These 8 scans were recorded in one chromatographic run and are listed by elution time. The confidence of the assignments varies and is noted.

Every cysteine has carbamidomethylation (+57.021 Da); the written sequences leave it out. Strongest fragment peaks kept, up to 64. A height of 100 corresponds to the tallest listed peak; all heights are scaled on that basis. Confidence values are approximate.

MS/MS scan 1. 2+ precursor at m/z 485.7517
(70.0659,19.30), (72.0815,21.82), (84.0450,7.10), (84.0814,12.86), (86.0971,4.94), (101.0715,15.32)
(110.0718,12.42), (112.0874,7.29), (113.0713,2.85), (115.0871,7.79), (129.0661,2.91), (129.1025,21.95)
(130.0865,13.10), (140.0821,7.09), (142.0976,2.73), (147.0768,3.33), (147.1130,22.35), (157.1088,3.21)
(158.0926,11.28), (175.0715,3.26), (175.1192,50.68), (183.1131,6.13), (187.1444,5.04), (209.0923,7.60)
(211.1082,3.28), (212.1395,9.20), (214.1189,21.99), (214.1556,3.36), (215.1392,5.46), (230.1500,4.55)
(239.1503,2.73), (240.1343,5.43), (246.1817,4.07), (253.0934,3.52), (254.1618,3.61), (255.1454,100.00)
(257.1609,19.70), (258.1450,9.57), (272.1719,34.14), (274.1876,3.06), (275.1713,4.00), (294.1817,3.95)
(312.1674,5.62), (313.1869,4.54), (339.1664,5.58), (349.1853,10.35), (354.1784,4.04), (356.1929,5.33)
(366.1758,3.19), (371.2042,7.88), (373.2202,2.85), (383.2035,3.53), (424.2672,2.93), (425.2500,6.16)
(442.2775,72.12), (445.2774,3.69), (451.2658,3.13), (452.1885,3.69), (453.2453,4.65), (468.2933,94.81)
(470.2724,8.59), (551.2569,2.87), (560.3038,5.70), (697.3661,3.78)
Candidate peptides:
- SSVHDAQVK 0.85
Mods: none; Elemental formula: C40H67N13O15; Explained intensity: 21%; Termini: one end was not made by the enzyme; Order taken from the database: A6-Q7
Matched peaks: 72.0815 imm(V), 84.0450 imm(Q-NH3), 84.0814 imm(K-NH3), 101.0715 imm(Q), 110.0718 imm(H), 129.1025 y1-H2O, 130.0865 y1-NH3, 147.0768 a2, 147.1130 y1, 175.0715 b2, 246.1817 y2, 349.1853 y6²⁺, 445.2774 y4, 560.3038 y5, 697.3661 y6

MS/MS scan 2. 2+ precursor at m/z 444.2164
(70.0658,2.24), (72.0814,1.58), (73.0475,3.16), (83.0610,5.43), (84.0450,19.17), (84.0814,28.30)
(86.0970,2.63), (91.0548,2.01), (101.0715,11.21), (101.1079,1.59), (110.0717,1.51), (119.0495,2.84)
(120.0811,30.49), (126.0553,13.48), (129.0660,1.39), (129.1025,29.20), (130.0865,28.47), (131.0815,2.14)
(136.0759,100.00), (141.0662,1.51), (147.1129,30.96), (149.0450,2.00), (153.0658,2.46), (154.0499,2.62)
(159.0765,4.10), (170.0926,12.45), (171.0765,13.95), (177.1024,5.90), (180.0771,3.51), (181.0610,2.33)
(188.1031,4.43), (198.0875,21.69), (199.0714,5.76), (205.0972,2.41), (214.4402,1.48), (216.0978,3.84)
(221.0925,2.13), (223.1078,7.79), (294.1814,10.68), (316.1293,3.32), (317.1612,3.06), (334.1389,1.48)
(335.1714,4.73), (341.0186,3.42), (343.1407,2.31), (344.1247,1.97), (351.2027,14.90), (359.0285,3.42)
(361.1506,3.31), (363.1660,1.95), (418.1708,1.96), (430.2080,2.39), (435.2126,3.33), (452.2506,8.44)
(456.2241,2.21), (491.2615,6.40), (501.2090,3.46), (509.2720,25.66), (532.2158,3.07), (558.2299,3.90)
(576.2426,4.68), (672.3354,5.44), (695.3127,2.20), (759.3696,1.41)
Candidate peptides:
- SQYAAYGK 0.30
Matched peaks: 84.0450 imm(Q-NH3), 84.0814 imm(K-NH3), 101.0715 imm(Q), 101.1079 imm(K), 129.1025 y1-H2O, 130.0865 y1-NH3, 136.0759 imm(Y), 147.1129 y1, 188.1031 a2, 198.0875 b2-H2O, 199.0714 b2-NH3, 216.0978 b2, 221.0925 YG internal, 361.1506 b3-H2O, 363.1660 QYA internal, 435.2126 precursor-H2O²⁺, 509.2720 y5, 672.3354 y6

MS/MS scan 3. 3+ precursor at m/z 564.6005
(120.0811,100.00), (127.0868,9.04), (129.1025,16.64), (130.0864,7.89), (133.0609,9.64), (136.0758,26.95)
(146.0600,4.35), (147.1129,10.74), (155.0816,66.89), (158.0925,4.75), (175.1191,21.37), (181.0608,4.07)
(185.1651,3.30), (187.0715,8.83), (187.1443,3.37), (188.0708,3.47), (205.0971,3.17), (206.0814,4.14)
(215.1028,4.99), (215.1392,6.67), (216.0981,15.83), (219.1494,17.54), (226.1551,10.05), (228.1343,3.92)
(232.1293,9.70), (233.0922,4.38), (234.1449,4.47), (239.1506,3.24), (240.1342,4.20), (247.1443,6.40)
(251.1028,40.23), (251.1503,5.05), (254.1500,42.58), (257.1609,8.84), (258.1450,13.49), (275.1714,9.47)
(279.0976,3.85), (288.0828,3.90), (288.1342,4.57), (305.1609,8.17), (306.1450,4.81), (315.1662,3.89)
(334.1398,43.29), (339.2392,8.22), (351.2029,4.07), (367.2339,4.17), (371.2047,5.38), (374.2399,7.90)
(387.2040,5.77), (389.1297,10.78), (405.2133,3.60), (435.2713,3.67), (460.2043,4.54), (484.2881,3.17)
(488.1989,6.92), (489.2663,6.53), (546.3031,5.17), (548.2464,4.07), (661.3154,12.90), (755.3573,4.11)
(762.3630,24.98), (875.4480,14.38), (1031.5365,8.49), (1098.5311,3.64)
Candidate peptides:
- DYSQVAYNEHLHSK picked at isotope +1 0.75
Matched peaks: 129.1025 y1-H2O, 130.0864 y1-NH3, 136.0758 imm(Y), 147.1129 y1, 234.1449 y2, 251.1028 a2, 279.0976 b2, 371.2047 y3, 484.2881 y4, 1098.5311 y9

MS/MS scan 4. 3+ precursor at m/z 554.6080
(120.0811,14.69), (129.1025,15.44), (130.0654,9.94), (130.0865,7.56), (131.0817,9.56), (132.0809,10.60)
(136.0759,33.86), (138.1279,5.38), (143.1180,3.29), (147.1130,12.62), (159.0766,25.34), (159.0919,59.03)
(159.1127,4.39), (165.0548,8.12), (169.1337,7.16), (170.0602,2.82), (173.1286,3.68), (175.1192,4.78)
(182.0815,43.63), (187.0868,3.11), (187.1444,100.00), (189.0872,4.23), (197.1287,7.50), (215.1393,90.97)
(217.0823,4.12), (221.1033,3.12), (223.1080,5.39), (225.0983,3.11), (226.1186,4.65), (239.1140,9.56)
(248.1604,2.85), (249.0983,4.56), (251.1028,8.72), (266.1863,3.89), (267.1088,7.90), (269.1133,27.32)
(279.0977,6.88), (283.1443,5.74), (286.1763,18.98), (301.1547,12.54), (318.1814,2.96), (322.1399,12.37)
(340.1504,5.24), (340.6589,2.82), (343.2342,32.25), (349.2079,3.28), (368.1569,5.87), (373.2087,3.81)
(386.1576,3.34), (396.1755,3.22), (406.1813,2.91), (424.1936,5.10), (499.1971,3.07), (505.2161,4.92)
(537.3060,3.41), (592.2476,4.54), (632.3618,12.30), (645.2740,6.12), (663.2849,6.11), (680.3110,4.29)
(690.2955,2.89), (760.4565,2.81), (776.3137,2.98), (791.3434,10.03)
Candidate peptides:
- VSEGDYSYKPSVTTK picked at isotope +1 0.80
Matched peaks: 129.1025 y1-H2O, 130.0865 y1-NH3, 136.0759 imm(Y), 147.1130 y1, 159.1127 a2, 248.1604 y2, 349.2079 y3, 632.3618 y6, 760.4565 y7

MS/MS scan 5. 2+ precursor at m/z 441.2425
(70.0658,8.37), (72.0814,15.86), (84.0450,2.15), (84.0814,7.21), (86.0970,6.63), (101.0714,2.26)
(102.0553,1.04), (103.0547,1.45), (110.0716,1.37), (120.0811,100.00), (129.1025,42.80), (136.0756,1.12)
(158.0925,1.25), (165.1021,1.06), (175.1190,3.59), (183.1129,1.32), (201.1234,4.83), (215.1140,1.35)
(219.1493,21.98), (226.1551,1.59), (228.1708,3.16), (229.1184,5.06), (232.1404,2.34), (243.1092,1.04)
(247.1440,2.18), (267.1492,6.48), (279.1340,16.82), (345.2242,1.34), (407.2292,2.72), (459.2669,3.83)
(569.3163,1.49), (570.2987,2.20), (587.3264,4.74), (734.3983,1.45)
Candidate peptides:
- FVEVKPY 0.35
Matched peaks: 70.0658 imm(P), 72.0814 imm(V), 84.0450 imm(E-H2O), 84.0814 imm(K-NH3), 102.0553 imm(E), 120.0811 imm(F), 136.0756 imm(Y), 201.1234 VE-CO internal, 219.1493 a2, 226.1551 KP internal, 228.1708 VK internal, 229.1184 VE internal, 247.1440 b2, 279.1340 y2, 407.2292 y3, 734.3983 y6

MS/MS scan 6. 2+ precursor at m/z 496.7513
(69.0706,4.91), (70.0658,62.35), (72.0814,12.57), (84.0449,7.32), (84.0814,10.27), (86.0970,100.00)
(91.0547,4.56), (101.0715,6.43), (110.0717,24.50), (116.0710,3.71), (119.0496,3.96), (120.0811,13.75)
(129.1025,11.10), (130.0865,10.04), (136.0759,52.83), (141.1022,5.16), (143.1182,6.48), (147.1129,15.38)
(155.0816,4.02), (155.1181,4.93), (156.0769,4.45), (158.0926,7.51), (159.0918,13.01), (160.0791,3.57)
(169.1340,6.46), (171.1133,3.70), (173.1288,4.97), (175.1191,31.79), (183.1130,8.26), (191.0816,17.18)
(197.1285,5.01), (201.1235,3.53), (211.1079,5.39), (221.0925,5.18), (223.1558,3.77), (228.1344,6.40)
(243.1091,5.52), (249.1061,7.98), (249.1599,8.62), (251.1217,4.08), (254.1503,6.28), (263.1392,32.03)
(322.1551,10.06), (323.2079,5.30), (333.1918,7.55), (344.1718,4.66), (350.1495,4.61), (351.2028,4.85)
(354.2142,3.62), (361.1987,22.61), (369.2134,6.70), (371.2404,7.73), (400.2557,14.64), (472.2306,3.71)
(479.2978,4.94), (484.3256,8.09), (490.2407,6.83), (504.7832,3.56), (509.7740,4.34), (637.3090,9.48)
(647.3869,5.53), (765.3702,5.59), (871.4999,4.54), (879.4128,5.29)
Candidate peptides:
- INQFEWR 0.99
Mods: none; Elemental formula: C46H65N13O12; Explained intensity: 35%; Termini: one end was not made by the enzyme; Order taken from the database: none
Matched peaks: 84.0449 imm(E-H2O), 86.0970 imm(L/I), 101.0715 imm(Q), 120.0811 imm(F), 158.0926 y1-NH3, 159.0918 imm(W), 175.1191 y1, 211.1079 b2-NH3, 228.1344 b2, 344.1718 y2-NH3, 361.1987 y2, 472.2306 y3-H2O, 490.2407 y3, 637.3090 y4, 765.3702 y5, 879.4128 y6

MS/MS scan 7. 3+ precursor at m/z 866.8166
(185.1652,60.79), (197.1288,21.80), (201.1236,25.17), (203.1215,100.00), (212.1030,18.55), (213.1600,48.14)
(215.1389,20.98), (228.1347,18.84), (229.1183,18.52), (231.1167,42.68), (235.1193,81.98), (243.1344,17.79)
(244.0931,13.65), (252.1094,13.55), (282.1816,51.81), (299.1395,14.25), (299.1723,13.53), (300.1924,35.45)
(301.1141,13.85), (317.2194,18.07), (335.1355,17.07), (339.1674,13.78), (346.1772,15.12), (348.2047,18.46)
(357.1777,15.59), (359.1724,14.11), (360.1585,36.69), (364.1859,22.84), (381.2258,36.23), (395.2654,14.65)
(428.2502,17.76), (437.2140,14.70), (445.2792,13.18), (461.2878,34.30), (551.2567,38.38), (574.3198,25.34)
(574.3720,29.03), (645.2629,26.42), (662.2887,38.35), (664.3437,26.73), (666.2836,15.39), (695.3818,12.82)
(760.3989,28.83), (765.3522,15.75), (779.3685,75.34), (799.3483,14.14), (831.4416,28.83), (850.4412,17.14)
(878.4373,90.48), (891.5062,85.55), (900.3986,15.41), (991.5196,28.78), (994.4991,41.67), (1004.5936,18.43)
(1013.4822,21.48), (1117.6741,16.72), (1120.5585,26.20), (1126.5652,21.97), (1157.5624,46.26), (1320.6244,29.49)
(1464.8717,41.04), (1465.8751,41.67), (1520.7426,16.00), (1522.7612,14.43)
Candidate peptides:
- MVELNVYNGIPHLLIPVVTNPHK picked at isotope +1 0.85
Mods: none; Elemental formula: C120H193N31O31S; Explained intensity: 34%; Order taken from the database: M1-V2, L4-I10, P11-L13, P16-V17, V18-N20, P21-K23
Matched peaks: 203.1215 a2, 231.1167 b2, 282.1816 VVT-H2O internal, 300.1924 VVT internal, 335.1355 YNG internal, 339.1674 ELN-H2O internal, 348.2047 IPH internal, 357.1777 ELN internal, 360.1585 b3, 381.2258 y3, 461.2878 IPHL internal, 574.3720 PHLLI internal, 695.3818 y6, 891.5062 y8, 1004.5936 y9, 1117.6741 y10, 1464.8717 y13, 1465.8751 y13 M+1

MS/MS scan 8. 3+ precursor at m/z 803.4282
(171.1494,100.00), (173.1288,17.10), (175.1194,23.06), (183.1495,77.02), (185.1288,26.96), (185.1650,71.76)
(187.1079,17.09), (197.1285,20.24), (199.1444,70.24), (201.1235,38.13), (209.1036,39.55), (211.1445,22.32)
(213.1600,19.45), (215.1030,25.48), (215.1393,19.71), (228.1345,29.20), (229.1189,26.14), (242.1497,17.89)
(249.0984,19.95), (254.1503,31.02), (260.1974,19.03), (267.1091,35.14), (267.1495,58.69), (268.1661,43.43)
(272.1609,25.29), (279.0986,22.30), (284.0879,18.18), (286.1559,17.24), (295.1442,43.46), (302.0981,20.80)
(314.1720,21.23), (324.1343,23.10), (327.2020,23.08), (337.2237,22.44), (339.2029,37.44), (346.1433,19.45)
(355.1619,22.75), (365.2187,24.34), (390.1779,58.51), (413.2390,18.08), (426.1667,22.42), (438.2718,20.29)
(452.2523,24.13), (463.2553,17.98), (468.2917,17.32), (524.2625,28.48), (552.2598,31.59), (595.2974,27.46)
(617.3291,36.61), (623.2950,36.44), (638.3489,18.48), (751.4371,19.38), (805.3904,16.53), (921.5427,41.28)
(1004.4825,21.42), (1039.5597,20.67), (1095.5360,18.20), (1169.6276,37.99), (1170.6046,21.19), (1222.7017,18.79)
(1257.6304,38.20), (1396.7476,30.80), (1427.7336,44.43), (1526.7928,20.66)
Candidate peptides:
- VVVDMPIGAVGISMTQDLNHALK 0.90
Mods: none; Elemental formula: C105H178N28O32S2; Explained intensity: 19%; Termini: one end was not made by the enzyme; Order taken from the database: V3-D4, M5-A9, G11-I12, T15-N19, H20-A21, L22-K23
Matched peaks: 171.1494 a2, 199.1444 b2, 260.1974 y2, 413.2390 b4, 468.2917 y4, 1039.5597 y9, 1170.6046 y10, 1257.6304 y11, 1427.7336 y13, 1526.7928 y14

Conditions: This one is from Staphylococcus aureus. Sample conditions: strain: SA191REV (sequence type 239); material: cells; medium: LB. enzyme=trypsin. The mass spectrometer used for acquisition was Q Exactive HF.